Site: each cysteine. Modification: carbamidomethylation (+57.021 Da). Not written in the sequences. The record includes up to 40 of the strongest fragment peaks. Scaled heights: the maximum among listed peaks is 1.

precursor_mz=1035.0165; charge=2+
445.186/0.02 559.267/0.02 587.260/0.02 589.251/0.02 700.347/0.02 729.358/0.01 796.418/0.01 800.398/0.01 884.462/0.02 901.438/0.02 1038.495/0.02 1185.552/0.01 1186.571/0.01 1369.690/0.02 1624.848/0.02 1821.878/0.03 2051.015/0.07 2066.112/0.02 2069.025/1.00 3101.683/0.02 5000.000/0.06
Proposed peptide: CGNIAAILAFHTATNHETK
P(correct): 0.90
Next best: none close
PTMs: only the fixed ones
Monoisotopic mass: 2068.0160 Da
Error: +1.2 ppm
Explained intensity: 85%
Cleavages seen: 9 of 18
Measured neutral mass: 2068.018 Da
Matched peaks: b4 (445.186), a6 (559.267), b6 (587.260), b7 (700.347), y6 (729.358), y7 (800.398), b9 (884.462), y8 (901.438), y9 (1038.495), y10 (1185.552), y12 (1369.690), y15 (1624.848), b17 (1821.878), precursor (2069.025)

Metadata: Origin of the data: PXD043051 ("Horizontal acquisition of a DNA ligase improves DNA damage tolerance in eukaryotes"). Derived from Adineta vaga. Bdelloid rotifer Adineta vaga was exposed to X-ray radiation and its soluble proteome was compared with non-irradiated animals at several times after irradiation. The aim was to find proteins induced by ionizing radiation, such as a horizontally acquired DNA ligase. Sample conditions: material: whole animal soluble protein extract. The protein sample was treated with trypsin for digestion. Acquisition was done on timsTOF Pro.